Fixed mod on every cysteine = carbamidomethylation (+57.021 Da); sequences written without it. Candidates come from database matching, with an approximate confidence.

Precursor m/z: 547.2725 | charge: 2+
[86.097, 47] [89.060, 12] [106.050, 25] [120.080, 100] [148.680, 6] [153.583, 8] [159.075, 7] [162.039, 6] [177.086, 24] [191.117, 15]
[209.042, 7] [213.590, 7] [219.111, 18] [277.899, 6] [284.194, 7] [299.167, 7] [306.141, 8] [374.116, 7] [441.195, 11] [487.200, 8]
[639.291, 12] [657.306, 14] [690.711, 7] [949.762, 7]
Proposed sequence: EEDILGIFAS [0.99]
Chemical formula: C49H76N10O18; Monoisotopic mass: 1092.5339 Da; Error: -3.2 ppm; Cleavages seen: 5 of 9; From protein: Co-chaperonin GroES (groS, A0A0K2GAU8); Protein positions: 90-99; Protein's organism: Nitrospira moscoviensis; Measured neutral mass: 1092.530 Da; Order not fixed by the main ion series: E1-D3, L5-G6, I7-F8
Assigned peaks:
[86.097, 47](imm L/I) [89.060, 12](?) [106.050, 25](y(1)) [120.080, 100](imm F) [148.680, 6](?) [153.583, 8](?) [159.075, 7](y(2)-H2O) [162.039, 6](?) [177.086, 24](y(2)) [191.117, 15](internal FA-CO)
[209.042, 7](?) [213.590, 7](?) [219.111, 18](internal FA) [277.899, 6](?) [284.194, 7](internal ILG) [299.167, 7](?) [306.141, 8](y(3)-H2O) [374.116, 7](b(3)) [441.195, 11](?) [487.200, 8](b(4))
[639.291, 12](b(6)-H2O) [657.306, 14](b(6)) [690.711, 7](?) [949.762, 7](?)

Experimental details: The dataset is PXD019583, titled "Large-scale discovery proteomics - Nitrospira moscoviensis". The biological material was derived from Nitrospira moscoviensis. Experimental condition: run type: fraction series; strain: M-1; genome: NZ_CP011801.1; material: cells; medium: NOB mineral salts medium with nitrite; setting: membrane bioreactor, steady state; extract: soluble protein fraction, high pH reversed-phase fractionated; fraction: high pH fraction 4. The proteins were cleaved with trypsin. The peptides were measured on Q Exactive.